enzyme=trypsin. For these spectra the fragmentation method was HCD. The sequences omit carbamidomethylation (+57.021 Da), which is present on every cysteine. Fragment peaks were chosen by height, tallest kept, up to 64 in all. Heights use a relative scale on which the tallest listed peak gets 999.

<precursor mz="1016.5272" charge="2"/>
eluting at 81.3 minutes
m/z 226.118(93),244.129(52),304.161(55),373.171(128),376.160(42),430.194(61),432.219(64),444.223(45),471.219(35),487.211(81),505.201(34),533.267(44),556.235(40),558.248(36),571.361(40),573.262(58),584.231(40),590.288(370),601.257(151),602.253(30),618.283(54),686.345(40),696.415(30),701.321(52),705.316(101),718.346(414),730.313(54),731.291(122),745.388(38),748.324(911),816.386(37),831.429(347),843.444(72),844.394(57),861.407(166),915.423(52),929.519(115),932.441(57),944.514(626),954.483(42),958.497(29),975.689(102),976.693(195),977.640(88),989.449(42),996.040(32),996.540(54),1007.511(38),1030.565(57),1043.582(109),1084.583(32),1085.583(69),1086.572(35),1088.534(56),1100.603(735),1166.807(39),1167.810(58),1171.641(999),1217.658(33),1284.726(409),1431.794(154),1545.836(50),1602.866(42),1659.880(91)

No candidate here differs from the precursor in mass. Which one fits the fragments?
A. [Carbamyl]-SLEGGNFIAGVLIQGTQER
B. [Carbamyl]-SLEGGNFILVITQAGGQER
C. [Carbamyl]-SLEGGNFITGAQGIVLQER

Choice A ([Carbamyl]-SLEGGNFIAGVLIQGTQER). Per candidate, the matched b and y ions number 24 for A, 15 for B and 15 for C.

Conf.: 0.99
Matched peaks:
y2: 304.161
y3: 432.219
y4: 533.267
y5: 590.288
y6: 718.346
y7: 831.429
y8: 944.514
y9: 1043.582
y10: 1100.603
y11: 1171.641
y12: 1284.726
y13: 1431.794
y14: 1545.836
y15: 1602.866
y16: 1659.880
b2: 244.129
b3: 373.171
b4: 430.194
b5: 487.211
b6: 601.257
b7: 748.324
b8: 861.407
b9: 932.441
b11: 1088.534
y5-NH3: 573.262
y6-NH3: 701.321
b2-H2O: 226.118
b6-NH3: 584.231
b7-H2O: 730.313
b7-NH3: 731.291
b9-NH3: 915.423
precursor-H2O++: 1007.511
GGNF internal: 376.160